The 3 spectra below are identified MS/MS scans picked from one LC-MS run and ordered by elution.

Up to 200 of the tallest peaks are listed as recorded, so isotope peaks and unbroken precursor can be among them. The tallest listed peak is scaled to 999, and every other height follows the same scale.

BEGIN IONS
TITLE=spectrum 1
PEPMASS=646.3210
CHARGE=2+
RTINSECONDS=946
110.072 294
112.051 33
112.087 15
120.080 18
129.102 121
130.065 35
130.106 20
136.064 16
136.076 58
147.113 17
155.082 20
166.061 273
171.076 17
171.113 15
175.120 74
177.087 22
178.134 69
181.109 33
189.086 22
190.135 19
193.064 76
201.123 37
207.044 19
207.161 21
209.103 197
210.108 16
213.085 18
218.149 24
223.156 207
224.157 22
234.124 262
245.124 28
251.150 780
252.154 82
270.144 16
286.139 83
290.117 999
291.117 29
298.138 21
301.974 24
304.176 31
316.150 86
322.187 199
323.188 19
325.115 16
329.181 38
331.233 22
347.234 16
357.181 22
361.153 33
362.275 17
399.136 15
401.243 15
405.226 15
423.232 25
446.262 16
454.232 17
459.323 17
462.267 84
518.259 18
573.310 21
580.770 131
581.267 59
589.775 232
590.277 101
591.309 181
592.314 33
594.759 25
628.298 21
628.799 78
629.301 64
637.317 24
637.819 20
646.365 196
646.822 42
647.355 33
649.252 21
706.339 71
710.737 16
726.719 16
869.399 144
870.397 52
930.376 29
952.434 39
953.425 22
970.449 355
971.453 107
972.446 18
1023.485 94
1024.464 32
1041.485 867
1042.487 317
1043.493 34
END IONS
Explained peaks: y1 +R at 175.120; y4 +SIS at 462.267; y5 +E at 591.309; y6 +D at 706.339; y7 +Y at 869.399; y8 +T at 970.449; y9 +A at 1041.485; y10++ +H at 589.775; b2 +LH at 251.150; b3 +A at 322.187; b4 +T at 423.232; y2-NH3 at 245.124; y8-H2O at 952.434; y8-NH3 at 953.425; y9-NH3 at 1024.464; y10-H2O++ at 580.770; b3-H2O at 304.176; b4-H2O at 405.226; a2 at 223.156; precursor-H2O++ at 637.317; internal HA-CO at 181.109; internal SI at 201.123; internal HA at 209.103; immonium H at 110.072; immonium R-NH3 at 112.087; immonium Y at 136.076; internal HA isotope at 210.108; a2 isotope at 224.157; b2 isotope at 252.154; b3 isotope at 323.188; y10-H2O++ isotope at 581.267; y10++ isotope at 590.277; y5 isotope at 592.314; precursor-H2O++ isotope at 637.819; y7 isotope at 870.397; y8 isotope at 971.453; y9 isotope at 1042.487; y9 2nd isotope at 1043.493
Putative IDs:
1) LHATYDESISR: firm

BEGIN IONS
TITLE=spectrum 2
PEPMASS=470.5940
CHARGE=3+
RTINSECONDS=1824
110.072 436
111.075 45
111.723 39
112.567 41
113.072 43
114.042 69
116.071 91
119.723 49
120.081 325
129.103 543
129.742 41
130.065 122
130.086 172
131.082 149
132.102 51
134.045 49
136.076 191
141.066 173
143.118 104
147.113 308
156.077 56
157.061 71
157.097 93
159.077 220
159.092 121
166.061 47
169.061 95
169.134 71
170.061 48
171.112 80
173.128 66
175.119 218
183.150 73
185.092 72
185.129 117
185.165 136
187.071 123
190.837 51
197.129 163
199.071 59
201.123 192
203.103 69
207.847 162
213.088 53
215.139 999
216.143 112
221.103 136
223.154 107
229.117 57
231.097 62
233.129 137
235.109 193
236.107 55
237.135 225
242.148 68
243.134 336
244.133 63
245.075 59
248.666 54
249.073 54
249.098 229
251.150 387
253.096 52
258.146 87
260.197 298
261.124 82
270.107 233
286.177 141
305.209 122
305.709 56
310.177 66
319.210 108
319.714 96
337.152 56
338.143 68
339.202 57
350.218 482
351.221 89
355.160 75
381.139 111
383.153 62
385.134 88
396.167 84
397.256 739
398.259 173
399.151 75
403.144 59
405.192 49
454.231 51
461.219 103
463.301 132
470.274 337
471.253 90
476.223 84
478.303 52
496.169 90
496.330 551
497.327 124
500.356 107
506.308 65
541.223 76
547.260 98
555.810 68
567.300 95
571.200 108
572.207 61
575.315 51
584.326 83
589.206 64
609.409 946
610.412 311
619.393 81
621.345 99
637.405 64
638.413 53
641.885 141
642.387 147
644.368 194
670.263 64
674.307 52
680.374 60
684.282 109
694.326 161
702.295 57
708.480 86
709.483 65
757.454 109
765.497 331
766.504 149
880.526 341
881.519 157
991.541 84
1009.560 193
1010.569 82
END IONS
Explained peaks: y1 +K at 147.113; y2 +L at 260.197; y3 +H at 397.256; y4 +V at 496.330; y4++ at 248.666; y5 +I at 609.409; y5++ at 305.209; y6 +V at 708.480; y7 +G at 765.497; y8 +D at 880.526; y9 +E at 1009.560; y10++ +T at 555.810; y11++ +G at 584.326; b2 +IE at 243.134; b7 at 702.295; y1-H2O at 129.103; y1-NH3 at 130.086; y11-H2O++ at 575.315; b7-H2O at 684.282; a2 at 215.139; internal IVH at 350.218; internal GTED at 403.144; internal IVHL at 463.301; immonium H at 110.072; immonium H isotope at 111.075; a2 isotope at 216.143; y5++ isotope at 305.709; internal IVH isotope at 351.221; y3 isotope at 398.259; y5 isotope at 610.412; y6 isotope at 709.483; y7 isotope at 766.504; y9 isotope at 1010.569
Putative IDs:
1) IEGTEDGVIVHLK: firm

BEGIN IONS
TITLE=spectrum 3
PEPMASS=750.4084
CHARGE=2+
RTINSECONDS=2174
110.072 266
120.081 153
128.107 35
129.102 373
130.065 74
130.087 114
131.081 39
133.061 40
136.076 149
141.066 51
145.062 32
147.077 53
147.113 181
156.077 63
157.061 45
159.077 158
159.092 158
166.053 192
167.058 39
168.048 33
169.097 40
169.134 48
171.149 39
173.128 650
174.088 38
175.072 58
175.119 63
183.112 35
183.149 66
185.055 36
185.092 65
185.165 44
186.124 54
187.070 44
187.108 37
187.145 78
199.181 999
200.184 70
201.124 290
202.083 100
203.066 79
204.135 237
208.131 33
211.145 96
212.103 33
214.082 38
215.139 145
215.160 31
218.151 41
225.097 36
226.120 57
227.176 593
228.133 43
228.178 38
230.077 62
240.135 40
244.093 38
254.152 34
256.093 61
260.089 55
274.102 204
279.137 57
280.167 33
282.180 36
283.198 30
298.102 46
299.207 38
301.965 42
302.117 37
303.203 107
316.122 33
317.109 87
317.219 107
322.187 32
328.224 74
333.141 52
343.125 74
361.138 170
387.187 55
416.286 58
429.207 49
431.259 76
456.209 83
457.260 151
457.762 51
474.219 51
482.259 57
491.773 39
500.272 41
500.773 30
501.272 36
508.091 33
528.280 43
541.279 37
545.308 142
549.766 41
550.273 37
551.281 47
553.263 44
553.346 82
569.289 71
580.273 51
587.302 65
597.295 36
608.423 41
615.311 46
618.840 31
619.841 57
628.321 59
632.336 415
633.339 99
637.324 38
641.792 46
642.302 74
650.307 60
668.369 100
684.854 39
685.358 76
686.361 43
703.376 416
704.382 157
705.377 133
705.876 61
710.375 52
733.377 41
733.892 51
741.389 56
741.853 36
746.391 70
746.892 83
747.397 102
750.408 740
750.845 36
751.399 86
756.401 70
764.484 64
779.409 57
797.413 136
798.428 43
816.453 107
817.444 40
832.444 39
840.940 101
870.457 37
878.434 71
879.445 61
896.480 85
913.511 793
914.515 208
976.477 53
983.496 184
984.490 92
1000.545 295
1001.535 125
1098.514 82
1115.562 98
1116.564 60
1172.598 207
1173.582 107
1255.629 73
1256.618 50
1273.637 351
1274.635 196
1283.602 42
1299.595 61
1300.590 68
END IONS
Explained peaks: y1 +K at 147.113; y2 +G at 204.135; y3 +L at 317.219; y4 +N at 431.259; y5 +N at 545.308; y6 +S at 632.336; y7 +A at 703.376; y8 +L at 816.453; y9 +P at 913.511; y9++ at 457.260; y10 +S at 1000.545; y11 +D at 1115.562; y12 +G at 1172.598; y13 +T at 1273.637; y13++ at 637.324; b2 +LL at 227.176; b3 +T at 328.224; b5 +GD at 500.272; b6 +S at 587.302; y1-H2O at 129.102; y1-NH3 at 130.087; y2-H2O at 186.124; y2-NH3 at 187.108; y3-H2O at 299.207; y5-NH3 at 528.280; y6-NH3 at 615.311; y7-H2O at 685.358; y9-NH3 at 896.480; y10-H2O++ at 491.773; y13-H2O at 1255.629; y13-H2O++ at 628.321; y14-H2O++ at 684.854; b5-H2O at 482.259; b6-H2O at 569.289; a2 at 199.181; precursor++ at 750.408; internal TG-CO at 131.081; internal TG-H2O at 141.066; internal TG at 159.077; internal SN-CO at 174.088; internal DS-CO at 175.072; internal PL-CO at 183.149; internal DS-H2O at 185.055; internal SP at 185.092; internal LT-CO at 187.145; internal SN at 202.083; internal DS at 203.066; internal PL at 211.145; internal LT at 215.139; internal NL at 228.133; internal TGD-H2O at 256.093; internal GDS at 260.089; internal TGD at 274.102; internal PLA at 282.180; internal TGDS at 361.138; internal LTGD at 387.187; internal SNNL at 429.207; a2 isotope at 200.184; b2 isotope at 228.178; y9++ isotope at 457.762; y6 isotope at 633.339; y7-H2O isotope at 686.361; y7 isotope at 704.382; y9 isotope at 914.515; y11 isotope at 1116.564; y13 isotope at 1274.635
Putative IDs:
1) LLTGDSPLASNNLGK: firm

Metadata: Protease for the digest: trypsin. Mass spectrometer: Q Exactive. Fragmentation method: HCD.